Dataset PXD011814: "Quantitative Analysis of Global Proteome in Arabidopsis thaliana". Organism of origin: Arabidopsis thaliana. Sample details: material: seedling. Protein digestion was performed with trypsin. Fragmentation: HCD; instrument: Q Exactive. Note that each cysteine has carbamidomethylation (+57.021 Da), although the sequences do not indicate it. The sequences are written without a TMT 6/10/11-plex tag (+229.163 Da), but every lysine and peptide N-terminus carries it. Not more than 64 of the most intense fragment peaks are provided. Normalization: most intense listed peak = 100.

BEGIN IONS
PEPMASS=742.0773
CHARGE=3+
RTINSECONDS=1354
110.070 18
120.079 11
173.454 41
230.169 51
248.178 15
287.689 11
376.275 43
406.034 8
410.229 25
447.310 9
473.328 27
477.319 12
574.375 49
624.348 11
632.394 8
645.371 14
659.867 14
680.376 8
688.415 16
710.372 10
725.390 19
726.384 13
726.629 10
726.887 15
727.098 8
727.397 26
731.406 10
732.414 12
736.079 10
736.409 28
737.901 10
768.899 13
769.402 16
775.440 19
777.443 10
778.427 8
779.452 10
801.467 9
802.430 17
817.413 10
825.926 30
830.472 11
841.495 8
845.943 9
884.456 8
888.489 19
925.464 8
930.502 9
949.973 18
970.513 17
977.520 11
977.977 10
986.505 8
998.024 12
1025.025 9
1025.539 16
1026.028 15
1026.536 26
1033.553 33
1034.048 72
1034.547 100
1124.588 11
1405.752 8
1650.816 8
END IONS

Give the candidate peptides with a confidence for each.
1. GSTSTRPAIFAMSNPTK - near certain, 99%

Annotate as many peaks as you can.
230.169 = tag ion; 574.375 = y3; 376.275 = y1; 825.926 = b14^2+; 736.409 = p-17^3+; 410.229 = b6^2+; 775.440 = y5; 888.489 = y6-18; 725.390 = b12^2+; 802.430 = b6-17; 970.513 = b8-17; 688.415 = y4; 769.402 = b13^2+ iso1; 659.867 = b11^2+; 768.899 = b13^2+; 477.319 = y2; 624.348 = b10^2+; 120.079 = immonium F; 977.520 = y7; 287.689 = y3^2+; 1124.588 = y8; 736.079 = p-18^3+; 817.413 = b14-17^2+; 1405.752 = y11; 1650.816 = b14

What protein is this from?
NAD-dependent malic enzyme 1, mitochondrial (NAD-ME1, Q9SIU0), residues 451 to 467.